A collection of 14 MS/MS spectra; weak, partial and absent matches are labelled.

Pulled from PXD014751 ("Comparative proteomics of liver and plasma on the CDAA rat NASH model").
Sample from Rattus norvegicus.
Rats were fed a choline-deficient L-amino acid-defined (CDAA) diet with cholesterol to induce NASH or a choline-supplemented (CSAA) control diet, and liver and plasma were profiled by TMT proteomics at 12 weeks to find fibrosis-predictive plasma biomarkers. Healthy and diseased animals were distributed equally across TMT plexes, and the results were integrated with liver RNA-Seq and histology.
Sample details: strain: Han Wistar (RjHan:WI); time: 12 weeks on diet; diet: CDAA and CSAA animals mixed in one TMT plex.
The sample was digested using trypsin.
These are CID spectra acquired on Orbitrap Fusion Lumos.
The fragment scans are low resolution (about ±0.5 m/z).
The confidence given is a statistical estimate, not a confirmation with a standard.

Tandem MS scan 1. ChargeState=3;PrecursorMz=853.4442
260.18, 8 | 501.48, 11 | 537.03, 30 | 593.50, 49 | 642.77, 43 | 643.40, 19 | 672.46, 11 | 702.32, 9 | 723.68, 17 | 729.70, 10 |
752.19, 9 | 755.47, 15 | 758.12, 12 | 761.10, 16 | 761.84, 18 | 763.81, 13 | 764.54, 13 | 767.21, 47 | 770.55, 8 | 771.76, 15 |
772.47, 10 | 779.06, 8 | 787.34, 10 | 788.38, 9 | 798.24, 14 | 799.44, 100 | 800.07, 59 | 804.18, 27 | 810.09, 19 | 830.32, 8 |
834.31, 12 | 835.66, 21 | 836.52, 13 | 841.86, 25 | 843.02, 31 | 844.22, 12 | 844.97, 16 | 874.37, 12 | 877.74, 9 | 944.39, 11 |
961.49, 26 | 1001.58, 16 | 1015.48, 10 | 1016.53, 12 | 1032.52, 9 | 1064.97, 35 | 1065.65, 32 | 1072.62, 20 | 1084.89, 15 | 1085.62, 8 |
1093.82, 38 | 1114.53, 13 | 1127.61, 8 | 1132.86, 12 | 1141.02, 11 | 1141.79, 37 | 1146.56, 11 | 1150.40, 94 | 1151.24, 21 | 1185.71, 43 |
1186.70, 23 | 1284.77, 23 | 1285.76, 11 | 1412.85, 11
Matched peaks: 799.44 = b13²⁺, 1150.40 = b20²⁺, 593.50 = b9²⁺, 1185.71 = b9, 1093.82 = b19²⁺, 1064.97 = b18²⁺, 843.02 = b14²⁺, 537.03 = b8²⁺, 961.49 = y9, 1186.70 = b9 iso1, 1284.77 = b10, 1072.62 = b8, 1001.58 = b7, 763.81 = b12²⁺, 874.37 = y8, 672.46 = y6 or b4, 1412.85 = b11, 1285.76 = b10 iso1, 1146.56 = y11, 944.39 = b16²⁺ or y9-NH3, 1015.48 = y10-NH3, 787.34 = y7, 1032.52 = y10, 877.74 = b15-H2O²⁺, 260.18 = y2
First choice: (+229.16)-VQNTSLEAIVQNASSDNQGIQL - good, 90%
Mods: a TMT 6/10/11-plex tag on the N-terminus
Share of listed intensity explained: 49%
Bond coverage: 12 of 21
Protein: Karyopherin subunit alpha 4 (Kpna4, F7FQB8)
Residues: 168-189
Specificity: one end was not made by the enzyme

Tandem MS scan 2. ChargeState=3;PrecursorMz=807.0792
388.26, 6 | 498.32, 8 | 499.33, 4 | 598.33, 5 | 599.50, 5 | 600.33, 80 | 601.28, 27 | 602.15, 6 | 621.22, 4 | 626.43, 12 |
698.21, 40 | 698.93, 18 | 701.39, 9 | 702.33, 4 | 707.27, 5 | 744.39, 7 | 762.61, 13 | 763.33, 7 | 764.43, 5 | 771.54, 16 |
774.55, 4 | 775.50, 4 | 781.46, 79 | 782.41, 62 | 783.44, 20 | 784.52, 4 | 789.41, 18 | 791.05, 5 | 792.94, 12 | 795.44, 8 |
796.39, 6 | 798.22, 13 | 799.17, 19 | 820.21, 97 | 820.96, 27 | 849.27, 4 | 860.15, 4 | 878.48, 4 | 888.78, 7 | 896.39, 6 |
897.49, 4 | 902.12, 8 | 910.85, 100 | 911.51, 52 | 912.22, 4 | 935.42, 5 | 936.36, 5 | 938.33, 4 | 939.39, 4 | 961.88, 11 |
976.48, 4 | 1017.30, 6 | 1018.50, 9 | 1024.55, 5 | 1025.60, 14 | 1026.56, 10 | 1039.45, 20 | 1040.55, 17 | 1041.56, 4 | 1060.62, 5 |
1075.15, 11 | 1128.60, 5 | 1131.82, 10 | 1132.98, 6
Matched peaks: 910.85 = y16²⁺, 820.21 = b13²⁺, 600.33 = b4, 781.46 = y7, 698.21 = b11²⁺ or y12²⁺, 601.28 = b4 iso1, 1025.60 = y9, 762.61 = b12²⁺, 798.22 = b6, 961.88 = b16²⁺, 1026.56 = y9 iso1, 701.39 = b5, 498.32 = y4, 388.26 = b2, 896.39 = y8, 1024.55 = b8, 702.33 = b5 iso1, 860.15 = y15²⁺, 897.49 = y8 iso1
First choice: (+229.16)-ASPDTPPERVDEN(+0.98)GPELLPR - good, 90%
Mods: a TMT 6/10/11-plex tag on the N-terminus and deamidation on N13
Share of listed intensity explained: 53%
Bond coverage: 9 of 19

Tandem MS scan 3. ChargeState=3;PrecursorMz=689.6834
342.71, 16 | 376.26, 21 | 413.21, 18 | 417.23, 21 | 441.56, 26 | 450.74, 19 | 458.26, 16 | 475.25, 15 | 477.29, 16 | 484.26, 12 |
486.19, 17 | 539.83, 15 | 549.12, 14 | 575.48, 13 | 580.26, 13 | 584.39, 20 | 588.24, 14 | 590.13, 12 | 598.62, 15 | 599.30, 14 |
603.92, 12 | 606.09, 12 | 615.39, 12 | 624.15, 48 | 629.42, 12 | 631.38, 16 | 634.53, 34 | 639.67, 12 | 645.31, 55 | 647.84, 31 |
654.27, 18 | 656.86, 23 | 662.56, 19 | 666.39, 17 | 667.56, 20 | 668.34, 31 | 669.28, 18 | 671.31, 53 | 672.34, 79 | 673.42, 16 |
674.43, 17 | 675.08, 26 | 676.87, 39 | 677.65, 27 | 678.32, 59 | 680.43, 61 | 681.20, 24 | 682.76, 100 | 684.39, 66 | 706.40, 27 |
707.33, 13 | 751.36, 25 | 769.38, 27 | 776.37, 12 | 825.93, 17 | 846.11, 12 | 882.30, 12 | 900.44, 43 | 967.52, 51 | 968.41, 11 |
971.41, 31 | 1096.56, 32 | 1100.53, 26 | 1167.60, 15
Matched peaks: 684.39 = y6, 967.52 = y9, 900.44 = b6, 1096.56 = y10, 647.84 = b10-H2O²⁺, 668.34 = b4, 971.41 = b7, 769.38 = b5, 1100.53 = b8, 751.36 = b5-H2O, 656.86 = b10²⁺, 417.23 = y3, 584.39 = y11²⁺, 666.39 = y6-H2O, 825.93 = b14²⁺, 342.71 = y6²⁺, 1167.60 = y11, 549.12 = y10²⁺, 615.39 = b9²⁺, 484.26 = y9²⁺, 776.37 = b13²⁺, 968.41 = y9 iso1
First choice: (+229.16)-YFAGTMAEET(-18.01)APAVLER - fair, 65%; (+229.16)-YFAGTMAEE(-18.01)TAPAVLER - speculative, 20%
The fragments leave the site open.
Protein: Regucalcin (Rgn, Q03336)
Residues: 113-129

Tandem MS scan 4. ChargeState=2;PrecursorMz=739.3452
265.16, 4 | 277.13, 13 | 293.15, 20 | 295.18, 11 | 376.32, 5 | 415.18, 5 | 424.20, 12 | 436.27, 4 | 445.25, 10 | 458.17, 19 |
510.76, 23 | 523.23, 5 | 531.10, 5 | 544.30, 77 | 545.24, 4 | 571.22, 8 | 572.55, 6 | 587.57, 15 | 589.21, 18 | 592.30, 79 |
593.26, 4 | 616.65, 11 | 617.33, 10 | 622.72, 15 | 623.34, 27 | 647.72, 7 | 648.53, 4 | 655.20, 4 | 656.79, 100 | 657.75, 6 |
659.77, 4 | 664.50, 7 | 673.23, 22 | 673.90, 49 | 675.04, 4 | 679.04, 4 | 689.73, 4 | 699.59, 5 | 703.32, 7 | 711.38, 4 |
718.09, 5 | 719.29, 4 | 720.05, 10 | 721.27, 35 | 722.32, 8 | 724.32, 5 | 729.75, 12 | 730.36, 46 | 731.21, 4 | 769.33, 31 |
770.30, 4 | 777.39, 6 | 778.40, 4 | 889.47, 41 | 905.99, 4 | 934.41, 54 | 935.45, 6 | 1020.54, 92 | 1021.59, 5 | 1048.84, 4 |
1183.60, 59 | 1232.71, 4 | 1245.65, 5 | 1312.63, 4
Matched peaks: 1020.54 = b8, 544.30 = b4, 1183.60 = b9, 934.41 = y7, 730.36 = parent-H2O²⁺, 889.47 = b7, 623.34 = b5-H2O, 458.17 = y3, 589.21 = y4, 277.13 = y2-H2O, 295.18 = y2, 445.25 = a3, 571.22 = y4-H2O, 935.45 = y7 iso1, 1021.59 = b8 iso1, 724.32 = b6-H2O, 545.24 = b4 iso1, 1312.63 = b10
First choice: (+229.16)-DAGAPTFMYEF - firm, 99%
Mods: a TMT 6/10/11-plex tag on the N-terminus
Share of listed intensity explained: 46%
Bond coverage: 5 of 10
Specificity: one end was not made by the enzyme

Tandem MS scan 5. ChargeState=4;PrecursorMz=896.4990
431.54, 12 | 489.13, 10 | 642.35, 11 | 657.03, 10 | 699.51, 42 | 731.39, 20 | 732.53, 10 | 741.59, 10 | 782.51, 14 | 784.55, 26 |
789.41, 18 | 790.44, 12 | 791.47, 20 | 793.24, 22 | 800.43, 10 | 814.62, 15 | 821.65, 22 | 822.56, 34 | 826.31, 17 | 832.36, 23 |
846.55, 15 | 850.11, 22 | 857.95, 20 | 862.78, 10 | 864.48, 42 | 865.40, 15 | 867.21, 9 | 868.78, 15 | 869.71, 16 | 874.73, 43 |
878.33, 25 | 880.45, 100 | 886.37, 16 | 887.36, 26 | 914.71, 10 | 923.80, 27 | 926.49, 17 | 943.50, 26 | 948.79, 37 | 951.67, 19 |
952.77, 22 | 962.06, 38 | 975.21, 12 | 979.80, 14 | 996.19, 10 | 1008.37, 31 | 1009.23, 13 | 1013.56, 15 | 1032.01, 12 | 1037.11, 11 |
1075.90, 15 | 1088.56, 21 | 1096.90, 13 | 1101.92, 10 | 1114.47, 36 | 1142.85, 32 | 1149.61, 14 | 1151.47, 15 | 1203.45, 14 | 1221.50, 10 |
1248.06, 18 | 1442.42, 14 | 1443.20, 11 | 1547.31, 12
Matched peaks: 880.45 = b19³⁺, 699.51 = y4, 962.06 = b21³⁺, 1114.47 = y15²⁺, 1008.37 = y13²⁺, 923.80 = b14²⁺, 943.50 = y6, 784.55 = b12²⁺, 832.36 = y18³⁺, 1088.56 = b7, 1248.06 = y18²⁺, 926.49 = y12²⁺ or y6-NH3, 826.31 = b18³⁺ or y18-H2O³⁺, 846.55 = y5, 1149.61 = y16²⁺, 1442.42 = b21²⁺, 1547.31 = b23²⁺, 1032.01 = b23³⁺, 1101.92 = b15²⁺, 489.13 = y2
First choice: (+229.16)-FAREEIIPVAPDYDK(+229.16)SGEYPFPLIK(+229.16) at M+1 - firm, 99%
Mods: a TMT 6/10/11-plex tag on the N-terminus, a TMT 6/10/11-plex tag on K15 and a TMT 6/10/11-plex tag on K25
Share of listed intensity explained: 40%
Bond coverage: 10 of 24
Protein: Medium-chain specific acyl-CoA dehydrogenase, mitochondrial (Acadm, P08503)
Residues: 55-79

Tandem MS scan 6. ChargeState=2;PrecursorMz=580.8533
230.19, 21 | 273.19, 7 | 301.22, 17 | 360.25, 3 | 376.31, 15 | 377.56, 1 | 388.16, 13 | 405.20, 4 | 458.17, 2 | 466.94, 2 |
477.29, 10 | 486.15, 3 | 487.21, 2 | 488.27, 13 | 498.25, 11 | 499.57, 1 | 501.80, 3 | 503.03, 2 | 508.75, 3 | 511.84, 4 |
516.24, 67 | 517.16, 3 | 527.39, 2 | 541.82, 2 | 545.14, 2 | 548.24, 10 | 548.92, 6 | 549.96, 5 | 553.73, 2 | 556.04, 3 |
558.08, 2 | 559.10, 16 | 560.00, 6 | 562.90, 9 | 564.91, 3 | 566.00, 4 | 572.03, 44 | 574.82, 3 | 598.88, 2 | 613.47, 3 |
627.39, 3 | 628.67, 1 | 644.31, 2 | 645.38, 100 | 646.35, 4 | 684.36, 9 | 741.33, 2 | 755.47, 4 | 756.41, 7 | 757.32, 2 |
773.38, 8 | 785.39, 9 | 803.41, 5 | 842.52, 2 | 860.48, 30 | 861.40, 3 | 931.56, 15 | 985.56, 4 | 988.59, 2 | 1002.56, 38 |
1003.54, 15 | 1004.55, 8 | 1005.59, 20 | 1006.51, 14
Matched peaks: 645.38 = y4, 516.24 = b3, 572.03 = parent-H2O²⁺, 860.48 = y6, 301.22 = b1, 376.31 = y1, 388.16 = b2, 488.27 = a3, 498.25 = b3-H2O, 477.29 = y2, 548.24 = y3, 684.36 = b5, 785.39 = b6, 773.38 = y5, 273.19 = a1, 756.41 = y5-NH3, 755.47 = y5-H2O, 646.35 = y4 iso1, 360.25 = a2, 517.16 = b3 iso1, 861.40 = y6 iso1, 627.39 = y4-H2O, 613.47 = b4, 757.32 = y5-NH3 iso1
First choice: (+229.16)-ASQPATK(+229.16) - firm, 99%
Mods: a TMT 6/10/11-plex tag on the N-terminus and a TMT 6/10/11-plex tag on K7
Share of listed intensity explained: 62%
Bond coverage: 6 of 6
Protein: Acetyl-CoA acetyltransferase, mitochondrial (Acat1, P17764)
Residues: 57-63
Specificity: one end was not made by the enzyme

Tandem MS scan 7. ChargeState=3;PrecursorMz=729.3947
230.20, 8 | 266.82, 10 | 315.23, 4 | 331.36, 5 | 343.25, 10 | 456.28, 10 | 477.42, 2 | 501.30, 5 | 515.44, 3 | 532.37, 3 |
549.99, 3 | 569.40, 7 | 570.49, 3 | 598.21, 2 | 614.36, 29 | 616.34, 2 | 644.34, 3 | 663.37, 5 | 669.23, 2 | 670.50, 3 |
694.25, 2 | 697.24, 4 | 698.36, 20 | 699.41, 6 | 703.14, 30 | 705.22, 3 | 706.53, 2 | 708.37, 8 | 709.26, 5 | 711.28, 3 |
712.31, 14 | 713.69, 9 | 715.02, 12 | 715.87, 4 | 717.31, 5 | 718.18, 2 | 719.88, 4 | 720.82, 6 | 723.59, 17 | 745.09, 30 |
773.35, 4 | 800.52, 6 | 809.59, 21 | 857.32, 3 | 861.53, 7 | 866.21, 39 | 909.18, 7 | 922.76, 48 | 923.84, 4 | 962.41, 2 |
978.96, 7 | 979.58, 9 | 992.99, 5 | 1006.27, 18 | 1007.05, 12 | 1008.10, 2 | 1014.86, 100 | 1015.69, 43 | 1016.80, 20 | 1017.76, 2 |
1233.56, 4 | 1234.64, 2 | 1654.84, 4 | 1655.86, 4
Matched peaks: 922.76 = y13²⁺, 866.21 = y12²⁺, 745.09 = y10²⁺, 809.59 = y11²⁺, 698.36 = b4, 1006.27 = b13²⁺, 723.59 = parent-H2O³⁺, 456.28 = b2, 343.25 = b1, 266.82 = y2²⁺, 861.53 = b5, 569.40 = b3, 699.41 = b4 iso1, 800.52 = y11-H2O²⁺, 663.37 = y9²⁺, 331.36 = y3²⁺, 1654.84 = b12, 1233.56 = b9, 315.23 = a1, 1655.86 = b12 iso1, 773.35 = y4-NH3, 532.37 = y2, 670.50 = a4, 644.34 = y3-NH3, 570.49 = b3 iso1, 962.41 = b6, 477.42 = y5²⁺, 1234.64 = b9 iso1
First choice: (+229.16)-LLLEYTD(-18.01)SSYEEK(+229.16)R - speculative, 30%; (+229.16)-LLLEYTDSS(-18.01)YEEK(+229.16)R - speculative, 25%; (+229.16)-LLLEYTDS(-18.01)SYEEK(+229.16)R - speculative, 25%
The fragments leave the site open.

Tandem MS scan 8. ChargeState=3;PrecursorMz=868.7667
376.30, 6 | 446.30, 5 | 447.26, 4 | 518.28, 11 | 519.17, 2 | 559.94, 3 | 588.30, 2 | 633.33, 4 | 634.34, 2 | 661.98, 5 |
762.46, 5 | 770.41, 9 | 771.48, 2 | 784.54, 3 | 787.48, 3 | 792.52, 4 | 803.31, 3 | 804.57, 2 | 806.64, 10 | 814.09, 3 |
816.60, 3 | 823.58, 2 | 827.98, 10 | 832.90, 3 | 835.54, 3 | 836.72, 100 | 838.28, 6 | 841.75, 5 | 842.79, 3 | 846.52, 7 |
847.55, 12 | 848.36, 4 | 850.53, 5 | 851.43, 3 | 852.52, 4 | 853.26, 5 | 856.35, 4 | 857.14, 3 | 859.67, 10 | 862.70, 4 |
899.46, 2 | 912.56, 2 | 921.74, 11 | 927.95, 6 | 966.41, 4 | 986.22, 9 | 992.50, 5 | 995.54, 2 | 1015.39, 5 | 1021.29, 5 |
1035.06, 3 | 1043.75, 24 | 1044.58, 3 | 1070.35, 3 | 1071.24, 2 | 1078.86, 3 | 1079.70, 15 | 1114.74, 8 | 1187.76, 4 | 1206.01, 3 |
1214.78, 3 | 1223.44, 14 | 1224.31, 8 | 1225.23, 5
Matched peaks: 836.72 = y12²⁺, 1043.75 = b13²⁺, 1079.70 = y14²⁺, 921.74 = b11²⁺, 518.28 = y3, 806.64 = b9²⁺, 986.22 = b12²⁺, 1114.74 = b15²⁺, 376.30 = y1, 446.30 = b2, 992.50 = y7, 762.46 = y5, 633.33 = y4, 519.17 = y3 iso1
First choice: (+229.16)-TDEK(+229.16)WGFC(+57.02)ETEEDAAK(+229.16) at M+1 - firm, 99%
Mods: a TMT 6/10/11-plex tag on the N-terminus, a TMT 6/10/11-plex tag on K4, carbamidomethylation on C8 and a TMT 6/10/11-plex tag on K16
Share of listed intensity explained: 50%
Bond coverage: 7 of 15

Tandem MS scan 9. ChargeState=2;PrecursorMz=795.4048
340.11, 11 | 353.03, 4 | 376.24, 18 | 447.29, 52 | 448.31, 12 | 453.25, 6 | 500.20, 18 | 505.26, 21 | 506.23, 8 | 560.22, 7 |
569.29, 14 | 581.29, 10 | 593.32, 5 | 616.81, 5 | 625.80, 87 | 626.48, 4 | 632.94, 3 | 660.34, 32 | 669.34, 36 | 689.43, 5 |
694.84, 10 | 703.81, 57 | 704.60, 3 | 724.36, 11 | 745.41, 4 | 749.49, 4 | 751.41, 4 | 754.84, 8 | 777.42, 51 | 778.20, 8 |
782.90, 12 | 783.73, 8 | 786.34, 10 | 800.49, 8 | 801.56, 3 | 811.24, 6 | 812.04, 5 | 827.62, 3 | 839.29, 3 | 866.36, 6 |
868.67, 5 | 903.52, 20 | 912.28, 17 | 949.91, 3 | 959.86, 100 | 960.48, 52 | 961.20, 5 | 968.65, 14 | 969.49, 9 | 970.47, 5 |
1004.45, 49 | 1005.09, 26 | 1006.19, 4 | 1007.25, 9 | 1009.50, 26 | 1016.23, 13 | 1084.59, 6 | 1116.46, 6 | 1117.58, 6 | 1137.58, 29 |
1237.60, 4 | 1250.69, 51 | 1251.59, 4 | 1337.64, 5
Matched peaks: 1250.69 = b9, 1137.58 = b8, 1009.50 = b7, 724.36 = b4, 340.11 = y3, 786.34 = parent-H2O²⁺, 581.29 = y5, 866.36 = y8, 1084.59 = y10, 453.25 = y4, 593.32 = b3, 1337.64 = b10, 1251.59 = b9 iso1, 751.41 = y7, 839.29 = b5
First choice: (+229.16)-YLSMDGLQISSF - good, 90%
Mods: a TMT 6/10/11-plex tag on the N-terminus
Share of listed intensity explained: 18%
Bond coverage: 8 of 11
Protein: Galectin-2 (Lgals2, Q9Z144)
Residues: 116-127
Specificity: one end was not made by the enzyme

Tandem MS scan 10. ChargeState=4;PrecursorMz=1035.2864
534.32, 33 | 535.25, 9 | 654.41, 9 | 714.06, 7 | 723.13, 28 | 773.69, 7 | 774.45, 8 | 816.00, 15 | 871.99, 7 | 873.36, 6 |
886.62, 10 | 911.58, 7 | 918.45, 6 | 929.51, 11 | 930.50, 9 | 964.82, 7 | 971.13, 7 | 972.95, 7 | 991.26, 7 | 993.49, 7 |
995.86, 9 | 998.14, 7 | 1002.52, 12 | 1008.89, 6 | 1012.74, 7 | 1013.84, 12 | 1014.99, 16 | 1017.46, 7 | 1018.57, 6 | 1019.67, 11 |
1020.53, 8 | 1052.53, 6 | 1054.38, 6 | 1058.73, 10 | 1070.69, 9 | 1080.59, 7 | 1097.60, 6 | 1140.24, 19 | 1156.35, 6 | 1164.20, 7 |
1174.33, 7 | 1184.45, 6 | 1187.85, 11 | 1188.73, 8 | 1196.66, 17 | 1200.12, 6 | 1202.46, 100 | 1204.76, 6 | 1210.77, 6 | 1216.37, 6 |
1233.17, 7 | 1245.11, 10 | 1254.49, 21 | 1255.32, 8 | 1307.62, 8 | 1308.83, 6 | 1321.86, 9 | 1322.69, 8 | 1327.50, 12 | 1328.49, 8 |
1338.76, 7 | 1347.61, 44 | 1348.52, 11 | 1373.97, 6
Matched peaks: 1202.46 = b28³⁺, 1347.61 = b22²⁺, 534.32 = y4, 723.13 = y10²⁺, 1254.49 = b20²⁺, 1140.24 = y18²⁺, 816.00 = y12²⁺, 929.51 = b6, 1058.73 = y17²⁺, 1070.69 = y26³⁺, 535.25 = y4 iso1, 995.86 = b25³⁺, 654.41 = y9²⁺, 1307.62 = y9, 911.58 = b6-H2O, 1210.77 = y8
First choice: (+229.16)-TIQELDRFAN(+0.98)QILSYGAELDADHPGFK(+229.16)DPVYR - tentative, 50%; (+229.16)-TIQELDRFANQ(+0.98)ILSYGAELDADHPGFK(+229.16)DPVYR - speculative, 15%; (+229.16)-TIQELDRFANQILSYGAELDADHPGFK(+229.16)DPVYR at M+1 - speculative, 10%

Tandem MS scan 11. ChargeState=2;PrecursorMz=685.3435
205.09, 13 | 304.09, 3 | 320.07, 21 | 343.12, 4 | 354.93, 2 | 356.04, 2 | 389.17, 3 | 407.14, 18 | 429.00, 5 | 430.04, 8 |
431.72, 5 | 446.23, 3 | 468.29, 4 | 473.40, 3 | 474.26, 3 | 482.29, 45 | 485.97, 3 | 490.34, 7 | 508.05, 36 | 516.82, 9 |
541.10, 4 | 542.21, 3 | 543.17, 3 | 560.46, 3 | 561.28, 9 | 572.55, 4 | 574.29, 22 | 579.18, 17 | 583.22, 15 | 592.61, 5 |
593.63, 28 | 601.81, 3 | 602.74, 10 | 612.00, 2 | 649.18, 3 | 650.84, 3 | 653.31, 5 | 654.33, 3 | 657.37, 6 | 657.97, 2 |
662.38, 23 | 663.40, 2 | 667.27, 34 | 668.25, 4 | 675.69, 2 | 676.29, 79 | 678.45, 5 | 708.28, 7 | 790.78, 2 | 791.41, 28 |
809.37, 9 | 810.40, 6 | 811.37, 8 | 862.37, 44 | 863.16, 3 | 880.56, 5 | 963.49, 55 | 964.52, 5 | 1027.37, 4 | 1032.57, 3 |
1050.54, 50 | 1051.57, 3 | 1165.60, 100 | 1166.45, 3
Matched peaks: 1165.60 = b9, 676.29 = parent-H2O²⁺, 963.49 = b7, 1050.54 = b8, 862.37 = b6, 508.05 = y4, 791.41 = b5, 662.38 = b4, 320.07 = y2, 407.14 = y3, 579.18 = y5, 205.09 = y1, 561.28 = b3, 809.37 = y7, 708.28 = y6, 490.34 = b2, 964.52 = b7 iso1, 343.12 = b1, 1027.37 = y9, 389.17 = y3-H2O, 1166.45 = b9 iso1, 1032.57 = b8-H2O, 1051.57 = b8 iso1, 663.40 = b4 iso1
First choice: (+229.16)-LFATEATSDW - firm, 99%
Mods: a TMT 6/10/11-plex tag on the N-terminus
Share of listed intensity explained: 65%
Bond coverage: 9 of 9
Protein: Carbamoyl-phosphate synthase [ammonia], mitochondrial (Cps1, P07756)
Residues: 1388-1397
Specificity: one end was not made by the enzyme

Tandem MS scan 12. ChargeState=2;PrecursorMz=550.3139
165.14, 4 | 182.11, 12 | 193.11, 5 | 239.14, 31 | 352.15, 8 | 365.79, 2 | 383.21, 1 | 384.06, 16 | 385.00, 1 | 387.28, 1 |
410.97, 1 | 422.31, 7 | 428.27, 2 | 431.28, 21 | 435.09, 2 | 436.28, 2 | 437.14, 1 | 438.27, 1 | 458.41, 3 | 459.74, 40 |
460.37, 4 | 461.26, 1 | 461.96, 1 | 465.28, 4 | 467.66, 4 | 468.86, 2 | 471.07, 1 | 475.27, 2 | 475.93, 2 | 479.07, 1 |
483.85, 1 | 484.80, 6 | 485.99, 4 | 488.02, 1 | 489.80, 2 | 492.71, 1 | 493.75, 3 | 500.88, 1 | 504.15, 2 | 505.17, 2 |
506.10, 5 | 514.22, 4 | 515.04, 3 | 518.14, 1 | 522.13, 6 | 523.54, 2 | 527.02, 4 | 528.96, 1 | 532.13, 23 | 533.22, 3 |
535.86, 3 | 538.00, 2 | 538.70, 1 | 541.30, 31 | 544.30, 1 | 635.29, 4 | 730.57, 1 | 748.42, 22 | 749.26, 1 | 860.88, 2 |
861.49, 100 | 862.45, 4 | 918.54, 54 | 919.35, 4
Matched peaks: 861.49 = b5, 918.54 = b6, 239.14 = y2, 541.30 = parent-H2O²⁺, 748.42 = b4, 182.11 = y1, 352.15 = y3, 862.45 = b5 iso1, 635.29 = b3, 465.28 = y4, 919.35 = b6 iso1, 749.26 = b4 iso1
First choice: (+229.16)-YLELLGY - firm, 98%
Mods: a TMT 6/10/11-plex tag on the N-terminus
Share of listed intensity explained: 56%
Bond coverage: 4 of 6
Protein: Protein transport protein Sec31A (Sec31a, Q9Z2Q1)
Residues: 488-494
Specificity: one end was not made by the enzyme

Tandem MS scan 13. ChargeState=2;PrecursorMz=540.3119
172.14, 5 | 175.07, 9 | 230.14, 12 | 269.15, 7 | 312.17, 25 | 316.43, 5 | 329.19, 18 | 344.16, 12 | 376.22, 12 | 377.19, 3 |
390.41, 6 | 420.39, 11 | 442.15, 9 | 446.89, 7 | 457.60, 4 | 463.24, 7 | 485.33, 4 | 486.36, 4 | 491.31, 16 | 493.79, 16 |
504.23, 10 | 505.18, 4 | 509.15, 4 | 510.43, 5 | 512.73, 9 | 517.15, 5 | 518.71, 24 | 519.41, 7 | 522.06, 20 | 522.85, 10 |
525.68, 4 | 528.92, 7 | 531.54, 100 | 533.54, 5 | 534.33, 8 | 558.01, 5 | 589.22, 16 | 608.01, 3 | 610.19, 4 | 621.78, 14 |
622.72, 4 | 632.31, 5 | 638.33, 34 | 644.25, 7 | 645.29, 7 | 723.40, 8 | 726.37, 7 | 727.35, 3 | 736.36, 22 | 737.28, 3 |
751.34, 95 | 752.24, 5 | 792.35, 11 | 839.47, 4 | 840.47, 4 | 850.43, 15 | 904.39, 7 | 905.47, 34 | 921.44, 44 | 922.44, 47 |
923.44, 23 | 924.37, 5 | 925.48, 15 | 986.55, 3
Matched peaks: 531.54 = parent-H2O²⁺, 751.34 = b4, 638.33 = b3, 905.47 = b6, 312.17 = y3-NH3, 736.36 = y6, 329.19 = y3, 491.31 = b2, 589.22 = y5, 344.16 = b1, 442.15 = y4, 175.07 = y1, 723.40 = a4, 463.24 = a2, 752.24 = b4 iso1, 737.28 = y6 iso1
First choice: (+229.16)-NFFLPGR - good, 95%
Mods: a TMT 6/10/11-plex tag on the N-terminus
Share of listed intensity explained: 47%
Bond coverage: 5 of 6
Specificity: one end was not made by the enzyme

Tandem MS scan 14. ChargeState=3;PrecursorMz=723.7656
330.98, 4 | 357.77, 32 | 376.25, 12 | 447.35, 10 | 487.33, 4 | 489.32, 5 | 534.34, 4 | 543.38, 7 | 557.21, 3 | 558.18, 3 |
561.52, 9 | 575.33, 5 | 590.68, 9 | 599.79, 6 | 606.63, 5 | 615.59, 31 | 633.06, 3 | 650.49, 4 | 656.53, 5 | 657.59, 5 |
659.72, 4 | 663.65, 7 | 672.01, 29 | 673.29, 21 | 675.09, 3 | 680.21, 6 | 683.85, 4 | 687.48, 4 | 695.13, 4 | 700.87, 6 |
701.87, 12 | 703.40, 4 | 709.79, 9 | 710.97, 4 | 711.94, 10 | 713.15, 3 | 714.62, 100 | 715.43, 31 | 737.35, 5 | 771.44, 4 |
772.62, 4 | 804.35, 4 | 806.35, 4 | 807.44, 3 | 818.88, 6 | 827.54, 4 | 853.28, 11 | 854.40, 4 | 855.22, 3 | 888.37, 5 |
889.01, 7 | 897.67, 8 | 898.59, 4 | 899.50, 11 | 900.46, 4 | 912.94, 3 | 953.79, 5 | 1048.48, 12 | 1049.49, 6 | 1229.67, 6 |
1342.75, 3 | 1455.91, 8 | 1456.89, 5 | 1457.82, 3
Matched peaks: 714.62 = y4, 357.77 = y4²⁺, 715.43 = y4 iso1, 615.59 = b10²⁺, 376.25 = y1, 899.50 = b7, 1455.91 = b12, 897.67 = b15²⁺, 543.38 = b3, 1229.67 = b10, 489.32 = y2, 656.53 = b4, 1456.89 = b12 iso1, 827.54 = y5, 900.46 = b7 iso1, 771.44 = b5, 1342.75 = b11
First choice: (+229.16)-VTILN(+0.98)GASQDLIPQLK(+229.16) - firm, 99%
Mods: a TMT 6/10/11-plex tag on the N-terminus, deamidation on N5 and a TMT 6/10/11-plex tag on K16
Share of listed intensity explained: 48%
Bond coverage: 9 of 15
Protein: Catechol O-methyltransferase (Comt, P22734)
Residues: 155-170